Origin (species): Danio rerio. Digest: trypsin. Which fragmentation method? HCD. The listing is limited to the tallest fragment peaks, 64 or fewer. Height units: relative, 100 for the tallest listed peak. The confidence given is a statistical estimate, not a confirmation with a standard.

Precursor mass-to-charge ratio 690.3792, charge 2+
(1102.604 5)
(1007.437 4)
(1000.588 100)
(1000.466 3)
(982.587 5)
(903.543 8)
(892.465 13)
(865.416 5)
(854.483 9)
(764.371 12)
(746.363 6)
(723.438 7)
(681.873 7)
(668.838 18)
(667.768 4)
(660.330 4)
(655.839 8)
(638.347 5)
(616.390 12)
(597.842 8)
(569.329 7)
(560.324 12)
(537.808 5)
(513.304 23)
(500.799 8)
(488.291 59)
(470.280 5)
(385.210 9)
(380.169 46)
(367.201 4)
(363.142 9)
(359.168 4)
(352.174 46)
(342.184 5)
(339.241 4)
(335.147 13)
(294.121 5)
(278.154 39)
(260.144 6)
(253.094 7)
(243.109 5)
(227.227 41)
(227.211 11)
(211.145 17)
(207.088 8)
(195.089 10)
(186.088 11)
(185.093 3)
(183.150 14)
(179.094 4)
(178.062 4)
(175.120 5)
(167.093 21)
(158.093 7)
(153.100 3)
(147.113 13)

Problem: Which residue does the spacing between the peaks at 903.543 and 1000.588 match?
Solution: The gap comes to 97.045. The residue that fits is proline (P), residue mass 97.053.

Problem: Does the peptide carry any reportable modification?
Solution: No, none to report.

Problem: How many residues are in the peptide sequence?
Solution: A total of 13 residues.

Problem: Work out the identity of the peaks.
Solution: y1 +K 147.113, y2 +M 278.154, y4 +PI 488.291, y5 +K 616.390, y8 +SSL 903.543, y9 +P 1000.588, y9²⁺ 500.799, y10²⁺ +H 569.329, y11²⁺ +G 597.842, b2 +NA 186.088, b3 +G 243.109, b4 +H 380.169, b8 764.371, b9 +K 892.465, b11 +PI 1102.604, y2-H2O 260.144, y4-H2O 470.280, y9-H2O 982.587, y10-H2O²⁺ 560.324, b4-NH3 363.142, b8-H2O 746.363, a2 158.093, a4 352.174, internal-GH-CO 167.093, internal-PI-CO 183.150, internal-PS 185.093, internal-GH 195.089, internal-PI 211.145, internal-LKP 339.241, internal-PIM 342.184, internal-PSSL 385.210, internal-PSSLK 513.304

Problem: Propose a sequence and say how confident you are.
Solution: {"NAGHPSSLKPIMK": "high"}

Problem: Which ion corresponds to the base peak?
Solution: m/z 1000.588 is y9: the last 9 residues (PSSLKPIMK), charge 1+.

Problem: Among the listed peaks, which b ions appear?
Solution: b2, b3, b4, b8, b9 and b11.

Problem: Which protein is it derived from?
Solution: Vitellogenin 2 (vtg2, Q1MTC4), residues 486 to 498; number of other genes with the same peptide: 6.

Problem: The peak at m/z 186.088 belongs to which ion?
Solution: m/z 186.088 is due to b2, that is, the first 2 residues (NA), charge 1+.